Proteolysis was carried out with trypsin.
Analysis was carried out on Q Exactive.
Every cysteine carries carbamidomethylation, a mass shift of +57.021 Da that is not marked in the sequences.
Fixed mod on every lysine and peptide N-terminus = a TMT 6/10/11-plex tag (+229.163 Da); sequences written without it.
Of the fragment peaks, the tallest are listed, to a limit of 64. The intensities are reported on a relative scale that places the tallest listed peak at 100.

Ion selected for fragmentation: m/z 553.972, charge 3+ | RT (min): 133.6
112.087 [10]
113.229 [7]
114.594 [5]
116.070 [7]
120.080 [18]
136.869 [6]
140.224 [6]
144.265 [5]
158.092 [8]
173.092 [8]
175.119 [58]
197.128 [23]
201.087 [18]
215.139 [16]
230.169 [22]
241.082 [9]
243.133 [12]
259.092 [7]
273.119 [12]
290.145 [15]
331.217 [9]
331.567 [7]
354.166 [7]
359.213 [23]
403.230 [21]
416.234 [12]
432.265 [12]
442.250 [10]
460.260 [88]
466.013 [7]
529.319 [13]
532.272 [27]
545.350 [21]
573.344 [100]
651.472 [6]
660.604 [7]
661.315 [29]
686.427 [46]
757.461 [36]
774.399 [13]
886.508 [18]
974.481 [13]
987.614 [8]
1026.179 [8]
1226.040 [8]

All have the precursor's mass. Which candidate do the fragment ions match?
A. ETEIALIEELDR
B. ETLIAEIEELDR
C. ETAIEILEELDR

B
b and y ions matched: 9 for A, 13 for B and 9 for C.

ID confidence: 99%
Peak labels: 175.119 = y1 | 290.145 = y2 | 403.230 = y3 | 532.272 = y4 | 661.315 = y5 | 774.399 = y6 | 974.481 = y8 | 359.213 = b1 | 460.260 = b2 | 573.344 = b3 | 686.427 = b4 | 757.461 = b5 | 886.508 = b6 | 158.092 = y1-NH3 | 273.119 = y2-NH3 | 442.250 = b2-H2O | 331.217 = a1 | 432.265 = a2 | 545.350 = a3 | 173.092 = int(AE-CO) | 197.128 = int(TL-H2O) | 201.087 = int(AE) | 215.139 = int(TL) | 241.082 = int(EE-H2O) | 243.133 = int(EI) | 259.092 = int(EE) | 112.087 = immonium R-NH3 | 230.169 = cleaved tag